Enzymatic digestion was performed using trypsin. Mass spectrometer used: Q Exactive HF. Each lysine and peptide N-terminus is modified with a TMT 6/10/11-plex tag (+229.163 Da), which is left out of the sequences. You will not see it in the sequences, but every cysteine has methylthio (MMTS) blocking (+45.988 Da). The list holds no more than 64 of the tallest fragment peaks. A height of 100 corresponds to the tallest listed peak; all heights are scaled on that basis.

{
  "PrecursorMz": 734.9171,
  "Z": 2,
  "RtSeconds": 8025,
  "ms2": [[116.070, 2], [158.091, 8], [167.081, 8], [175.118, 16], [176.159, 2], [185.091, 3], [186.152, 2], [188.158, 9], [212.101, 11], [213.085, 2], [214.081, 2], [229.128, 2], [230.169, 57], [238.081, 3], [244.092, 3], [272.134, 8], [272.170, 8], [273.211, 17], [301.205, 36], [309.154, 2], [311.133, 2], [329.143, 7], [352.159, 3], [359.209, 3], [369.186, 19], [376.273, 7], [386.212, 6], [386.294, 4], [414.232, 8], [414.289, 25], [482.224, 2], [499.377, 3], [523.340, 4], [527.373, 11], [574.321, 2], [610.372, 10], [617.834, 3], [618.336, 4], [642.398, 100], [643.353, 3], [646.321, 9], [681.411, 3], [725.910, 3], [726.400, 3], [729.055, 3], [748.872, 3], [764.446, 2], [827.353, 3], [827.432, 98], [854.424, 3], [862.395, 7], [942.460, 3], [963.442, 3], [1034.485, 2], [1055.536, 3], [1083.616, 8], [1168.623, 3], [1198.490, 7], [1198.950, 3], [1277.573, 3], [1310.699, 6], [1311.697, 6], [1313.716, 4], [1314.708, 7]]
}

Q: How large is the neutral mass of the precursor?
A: First m/z − 1.00728, then × 2: 1467.820 Da.

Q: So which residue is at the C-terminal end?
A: R (arginine).

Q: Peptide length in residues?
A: It contains 12 residues.

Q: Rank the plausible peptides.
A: ALIDPSSGLPNR (firm, 99%)

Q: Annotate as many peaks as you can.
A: 175.118: y1, 386.212: y3, 643.353: y6, 827.432: y8, 942.460: y9, 1055.536: y10, 1168.623: y11, 301.205: b1, 414.289: b2, 527.373: b3, 642.398: b4, 1083.616: b9, 158.091: y1-NH3, 272.134: y2-NH3, 369.186: y3-NH3, 273.211: a1, 386.294: a2, 499.377: a3, 725.910: precursor-H2O(2+), 726.400: precursor-NH3(2+), 167.081: int(PS-H2O), 185.091: int(PS), 212.101: int(PN), 213.085: int(DP), 329.143: int(PSSG), 230.169: whole tag
Likely interfering peptide: ETADTDTADQVM[Oxidation]ASFK, charge 3, m/z 735.36; its peaks: 376.273: y1, 523.340: y2, 610.372: y3, 646.321: b4, 681.411: y4, 862.395: b6, 963.442: b7, 1034.485: b8